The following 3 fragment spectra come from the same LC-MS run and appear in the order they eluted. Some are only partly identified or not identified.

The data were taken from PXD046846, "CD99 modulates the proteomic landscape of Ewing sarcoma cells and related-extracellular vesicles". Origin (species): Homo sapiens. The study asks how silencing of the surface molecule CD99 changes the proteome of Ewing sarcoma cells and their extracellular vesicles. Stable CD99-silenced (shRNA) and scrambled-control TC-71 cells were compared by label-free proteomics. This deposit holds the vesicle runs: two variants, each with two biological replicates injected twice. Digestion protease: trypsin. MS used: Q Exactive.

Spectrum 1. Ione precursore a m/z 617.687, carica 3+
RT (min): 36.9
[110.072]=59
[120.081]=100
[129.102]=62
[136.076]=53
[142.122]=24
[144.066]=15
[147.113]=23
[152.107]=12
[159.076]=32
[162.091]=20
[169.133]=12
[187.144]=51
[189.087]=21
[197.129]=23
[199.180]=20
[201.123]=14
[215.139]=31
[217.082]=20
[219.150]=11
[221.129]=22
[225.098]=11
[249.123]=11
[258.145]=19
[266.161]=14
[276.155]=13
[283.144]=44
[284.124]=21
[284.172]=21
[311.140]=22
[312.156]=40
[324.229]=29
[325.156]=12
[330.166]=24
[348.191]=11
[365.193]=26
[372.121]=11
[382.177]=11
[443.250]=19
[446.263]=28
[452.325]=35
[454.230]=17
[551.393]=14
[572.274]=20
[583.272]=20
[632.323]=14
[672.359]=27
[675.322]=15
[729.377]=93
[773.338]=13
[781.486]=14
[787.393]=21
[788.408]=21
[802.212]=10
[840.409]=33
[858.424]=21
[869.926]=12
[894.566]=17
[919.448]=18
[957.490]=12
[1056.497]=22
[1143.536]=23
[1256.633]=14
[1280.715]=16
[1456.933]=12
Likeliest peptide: DTIIKPLLVEPE[Carbamidomethyl]GLEK - moderate, 75%
Assigned peaks: y1 147.113, y2 276.155, y4 446.263, y5 632.323, y6 729.377, y6++ 365.193, y7 858.424, y8 957.490, y11 1280.715, b2 217.082, b3 330.166, b4 443.250, b7 781.486, b8 894.566, y1-H2O 129.102, y2-H2O 258.145, y7-H2O 840.409, b3-H2O 312.156, a2 189.087, PLL internal 324.229, IIKP internal 452.325, PE[Carbamidomethyl]GL internal 454.230, PE[Carbamidomethyl]GLE internal 583.272

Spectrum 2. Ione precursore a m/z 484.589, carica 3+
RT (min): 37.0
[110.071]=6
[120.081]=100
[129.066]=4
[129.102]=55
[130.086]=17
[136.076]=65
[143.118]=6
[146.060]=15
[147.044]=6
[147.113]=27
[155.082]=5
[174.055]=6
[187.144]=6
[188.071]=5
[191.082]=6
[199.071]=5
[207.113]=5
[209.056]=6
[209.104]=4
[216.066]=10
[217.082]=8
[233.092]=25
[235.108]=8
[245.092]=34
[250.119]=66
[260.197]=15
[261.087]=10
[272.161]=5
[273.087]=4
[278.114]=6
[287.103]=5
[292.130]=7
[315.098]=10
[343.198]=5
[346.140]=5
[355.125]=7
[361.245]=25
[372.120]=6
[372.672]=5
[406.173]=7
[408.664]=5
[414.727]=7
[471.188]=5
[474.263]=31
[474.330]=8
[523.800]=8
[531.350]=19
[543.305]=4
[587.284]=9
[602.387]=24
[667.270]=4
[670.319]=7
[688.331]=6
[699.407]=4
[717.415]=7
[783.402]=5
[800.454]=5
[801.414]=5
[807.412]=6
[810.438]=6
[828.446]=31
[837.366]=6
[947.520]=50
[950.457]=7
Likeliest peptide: NYAGVFT[Dehydrated]DAGLTLK - moderate, 80%; alternatively NYAGVFTD[Dehydrated]AGLTLK - very weak, 5%
Assigned peaks, assuming the first: y1 147.113, y2 260.197, y3 361.245, y4 474.330, y5 531.350, y6 602.387, y7 717.415, y8 800.454, y9 947.520, y9++ 474.263, y10++ 523.800, b2 278.114, b4 406.173, y1-H2O 129.102, y1-NH3 130.086, y7-H2O 699.407, y11-H2O++ 543.305, b2-NH3 261.087, a2 250.119, AG internal 129.066, T[Dehydrated]D internal 199.071, YA-CO internal 207.113, YA internal 235.108, GLT internal 272.161, YAG internal 292.130, AGLT internal 343.198, FT[Dehydrated]D internal 346.140, imm(F) 120.081, imm(Y) 136.076

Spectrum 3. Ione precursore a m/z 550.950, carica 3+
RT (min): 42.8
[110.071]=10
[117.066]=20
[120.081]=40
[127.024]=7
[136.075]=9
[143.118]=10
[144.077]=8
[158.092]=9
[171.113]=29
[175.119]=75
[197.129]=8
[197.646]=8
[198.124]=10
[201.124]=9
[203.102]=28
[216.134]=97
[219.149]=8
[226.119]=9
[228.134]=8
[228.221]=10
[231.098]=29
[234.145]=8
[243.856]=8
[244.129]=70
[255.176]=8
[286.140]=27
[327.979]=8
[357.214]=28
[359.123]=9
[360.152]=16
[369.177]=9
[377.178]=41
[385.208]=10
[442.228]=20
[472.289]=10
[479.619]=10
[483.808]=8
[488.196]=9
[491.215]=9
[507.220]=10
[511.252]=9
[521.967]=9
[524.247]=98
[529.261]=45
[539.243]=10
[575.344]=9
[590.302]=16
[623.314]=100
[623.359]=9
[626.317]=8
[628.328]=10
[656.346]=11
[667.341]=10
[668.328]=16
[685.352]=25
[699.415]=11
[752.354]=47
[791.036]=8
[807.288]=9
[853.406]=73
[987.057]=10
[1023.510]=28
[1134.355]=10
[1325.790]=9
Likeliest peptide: [Carbamidomethyl]-SVLGDVGITEVFSDR - moderate, 70%
Assigned peaks: y1 175.119, y3 377.178, y4 524.247, y5 623.314, y6 752.354, y7 853.406, y9 1023.510, b2 244.129, b3 357.214, b5 529.261, b6 628.328, b7 685.352, y1-NH3 158.092, y3-NH3 360.152, y4-NH3 507.220, b2-H2O 226.119, b5-H2O 511.252, b7-H2O 667.341, a1 117.066, a2 216.134, LG-CO internal 143.118, LG internal 171.113, TE-CO internal 203.102, TE internal 231.098, LGD internal 286.140, VLGD internal 385.208, imm(F) 120.081